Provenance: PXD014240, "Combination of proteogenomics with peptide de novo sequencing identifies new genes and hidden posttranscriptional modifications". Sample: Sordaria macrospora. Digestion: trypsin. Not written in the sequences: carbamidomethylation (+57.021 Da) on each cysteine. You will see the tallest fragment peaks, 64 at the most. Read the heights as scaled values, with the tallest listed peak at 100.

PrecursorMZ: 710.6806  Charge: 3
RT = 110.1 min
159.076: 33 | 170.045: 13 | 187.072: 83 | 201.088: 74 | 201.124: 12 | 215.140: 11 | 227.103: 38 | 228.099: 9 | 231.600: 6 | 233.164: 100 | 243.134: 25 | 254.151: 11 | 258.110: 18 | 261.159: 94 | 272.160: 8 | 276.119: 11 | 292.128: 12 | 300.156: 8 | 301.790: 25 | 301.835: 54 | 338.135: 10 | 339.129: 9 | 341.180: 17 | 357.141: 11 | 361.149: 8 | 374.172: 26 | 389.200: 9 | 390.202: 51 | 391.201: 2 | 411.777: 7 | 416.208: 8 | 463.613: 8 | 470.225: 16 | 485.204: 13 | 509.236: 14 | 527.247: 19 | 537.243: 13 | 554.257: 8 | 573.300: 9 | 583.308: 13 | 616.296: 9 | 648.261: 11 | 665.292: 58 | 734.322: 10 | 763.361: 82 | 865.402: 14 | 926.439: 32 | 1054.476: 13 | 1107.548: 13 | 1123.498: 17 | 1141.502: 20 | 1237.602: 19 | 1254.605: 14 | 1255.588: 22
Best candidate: FLEPEFYQSLIESGTLGEA
Confidence: very high, 99%
Modified residues: none
Mass error: -0.2 ppm
Explained intensity: 71%
Bond coverage: 10 of 18
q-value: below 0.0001
Organism: Sordaria macrospora
Observed mass: 2129.020 Da
Stretches of unproven order: F1-L2, P4-E5, I11-T15, G17-A19
Assigned peaks:
159.076	int GT
187.072	int GE
201.088	y2-H2O
201.124	int SL
215.140	int TL
227.103	int EP
233.164	a2
243.134	int LE
254.151	int GTL-H2O
258.110	y3-H2O
261.159	b2
272.160	int GTL
276.119	y3
292.128	int YQ
300.156	int LGE
374.172	int PEF
389.200	y4
390.202	b3
616.296	b5
665.292	int PEFYQ
763.361	b6
926.439	b7
1054.476	b8
1123.498	b9-H2O
1141.502	b9
1237.602	b10-NH3
1254.605	b10